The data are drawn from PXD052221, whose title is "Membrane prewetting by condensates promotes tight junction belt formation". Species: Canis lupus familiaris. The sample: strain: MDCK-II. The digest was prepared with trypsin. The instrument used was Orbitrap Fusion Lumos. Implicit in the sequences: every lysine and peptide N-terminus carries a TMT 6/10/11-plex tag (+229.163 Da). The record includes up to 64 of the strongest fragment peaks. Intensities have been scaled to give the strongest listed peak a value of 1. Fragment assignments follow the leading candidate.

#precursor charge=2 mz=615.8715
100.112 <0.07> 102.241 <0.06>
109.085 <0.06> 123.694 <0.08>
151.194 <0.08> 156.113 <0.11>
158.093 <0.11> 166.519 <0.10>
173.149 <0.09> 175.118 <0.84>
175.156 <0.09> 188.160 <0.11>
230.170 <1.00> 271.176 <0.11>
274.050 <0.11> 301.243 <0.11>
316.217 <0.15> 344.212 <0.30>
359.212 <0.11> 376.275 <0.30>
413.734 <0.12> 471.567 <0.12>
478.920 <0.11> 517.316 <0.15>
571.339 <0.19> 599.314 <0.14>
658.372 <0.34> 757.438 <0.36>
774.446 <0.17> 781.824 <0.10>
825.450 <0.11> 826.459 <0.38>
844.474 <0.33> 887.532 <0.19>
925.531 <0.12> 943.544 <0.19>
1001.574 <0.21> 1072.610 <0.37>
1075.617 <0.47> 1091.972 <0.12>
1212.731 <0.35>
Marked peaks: 175.118 y1 +R, 774.446 y7, 887.532 y8 +L, 344.212 b1 +N, 571.339 b3 +LN, 658.372 b4 +S, 757.438 b5 +V, 844.474 b6 +S, 943.544 b7 +V, 158.093 y1-17, 271.176 y2-17, 826.459 b6-18, 925.531 b7-18, 316.217 a1, 230.170 whole tag
Hits:
1. NLNSVSVLR	99%
Modified residues: only the fixed ones; Monoisotopic mass: 1229.7295 Da; Error: -0.8 ppm; Share of listed intensity explained: 55%; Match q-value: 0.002; Neutral mass: 1229.728 Da; Stretches of unproven order: none